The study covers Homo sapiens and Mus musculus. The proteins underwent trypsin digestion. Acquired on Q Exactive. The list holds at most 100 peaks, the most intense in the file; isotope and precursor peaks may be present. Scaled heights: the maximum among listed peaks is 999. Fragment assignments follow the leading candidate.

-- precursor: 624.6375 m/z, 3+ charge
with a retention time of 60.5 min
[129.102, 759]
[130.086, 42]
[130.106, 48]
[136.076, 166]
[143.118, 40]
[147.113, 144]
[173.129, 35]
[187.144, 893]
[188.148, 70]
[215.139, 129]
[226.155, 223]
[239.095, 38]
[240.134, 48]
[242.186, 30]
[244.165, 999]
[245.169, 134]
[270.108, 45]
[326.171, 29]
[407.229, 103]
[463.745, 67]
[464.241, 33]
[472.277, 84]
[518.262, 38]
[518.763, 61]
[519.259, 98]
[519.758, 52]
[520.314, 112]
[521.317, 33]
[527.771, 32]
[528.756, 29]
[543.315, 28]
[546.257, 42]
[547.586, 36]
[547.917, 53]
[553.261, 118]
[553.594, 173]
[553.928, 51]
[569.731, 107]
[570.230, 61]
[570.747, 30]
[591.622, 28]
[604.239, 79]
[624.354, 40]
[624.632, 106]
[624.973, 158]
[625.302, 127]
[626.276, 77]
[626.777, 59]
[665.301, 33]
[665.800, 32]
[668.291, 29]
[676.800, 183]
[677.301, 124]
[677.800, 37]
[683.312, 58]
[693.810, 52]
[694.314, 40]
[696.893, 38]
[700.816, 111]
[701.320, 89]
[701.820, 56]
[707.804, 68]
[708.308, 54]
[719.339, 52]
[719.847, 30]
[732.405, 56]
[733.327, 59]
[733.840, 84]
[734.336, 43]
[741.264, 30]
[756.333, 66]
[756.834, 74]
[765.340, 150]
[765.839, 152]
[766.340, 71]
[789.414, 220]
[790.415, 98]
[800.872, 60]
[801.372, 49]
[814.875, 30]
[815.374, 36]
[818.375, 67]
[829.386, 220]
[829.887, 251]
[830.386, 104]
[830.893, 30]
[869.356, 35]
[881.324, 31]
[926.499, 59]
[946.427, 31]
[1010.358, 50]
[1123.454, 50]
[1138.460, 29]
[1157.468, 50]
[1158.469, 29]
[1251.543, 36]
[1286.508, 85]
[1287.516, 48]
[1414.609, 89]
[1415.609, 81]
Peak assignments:
129.102  y1-H2O
130.086  y1-NH3
130.106  y1-H2O iso1
136.076  immonium Y
147.113  y1
187.144  a2
188.148  a2 iso1
215.139  b2
226.155  y2-H2O
242.186  internal LK
244.165  y2
245.169  y2 iso1
270.108  internal GPD
326.171  internal PDL
407.229  y3
463.745  y8²⁺
472.277  b4
518.763  y9-H2O²⁺
519.259  y9-NH3²⁺
519.758  y9-NH3²⁺ iso1
520.314  y4
521.317  y4 iso1
527.771  y9²⁺
543.315  b5
553.261  y14³⁺
553.594  y14³⁺ iso1
553.928  y14³⁺ iso2
665.301  y11²⁺
665.800  y11²⁺ iso1
668.291  b12-NH3²⁺
676.800  b12²⁺
677.301  b12²⁺ iso1
677.800  b12²⁺ iso2
700.816  y12²⁺
701.320  y12²⁺ iso1
701.820  y12²⁺ iso2
756.333  y13-H2O²⁺
756.834  y13-NH3²⁺
765.340  y13²⁺
765.839  y13²⁺ iso1
766.340  y13²⁺ iso2
789.414  y7
790.415  y7 iso1
814.875  b14²⁺
815.374  b14²⁺ iso1
818.375  b7
829.386  y14²⁺
829.887  y14²⁺ iso1
830.386  y14²⁺ iso2
830.893  y14²⁺ iso3
946.427  b8
Rank 1: TLKEAC[+57.0215]DQHGPDLYPK - 0.50; TLKEAC[+57.0215]DQHGPDIYPK - 0.50
These differ only by I and L, which have the same mass.
Measured neutral mass: 1870.891 Da